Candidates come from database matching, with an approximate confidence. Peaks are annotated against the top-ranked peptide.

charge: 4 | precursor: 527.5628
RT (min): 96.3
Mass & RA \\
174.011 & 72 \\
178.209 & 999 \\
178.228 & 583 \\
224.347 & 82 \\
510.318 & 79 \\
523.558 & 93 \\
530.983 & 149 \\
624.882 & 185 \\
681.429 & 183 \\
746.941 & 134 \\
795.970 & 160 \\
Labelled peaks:
624.882: y(10)²⁺
681.429: y(11)²⁺
746.941: y(12)²⁺
Candidates:
1. QLYLPMLFKVRLLMVSR, probability 60%
2. something else, probability 40%
Observed mass: 2106.222 Da

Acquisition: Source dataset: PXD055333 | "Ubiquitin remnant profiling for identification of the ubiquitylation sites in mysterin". This one is from Homo sapiens. Sample conditions: strain: HEK293T; material: cells; genotype: mysterin RING finger and RZ finger mutant (H4014N/H4509A) overexpression; extract: K-ε-GG ubiquitin remnant peptide enrichment. Proteolysis was carried out with trypsin. The instrument was Orbitrap Fusion Lumos, and the fragmentation method was HCD.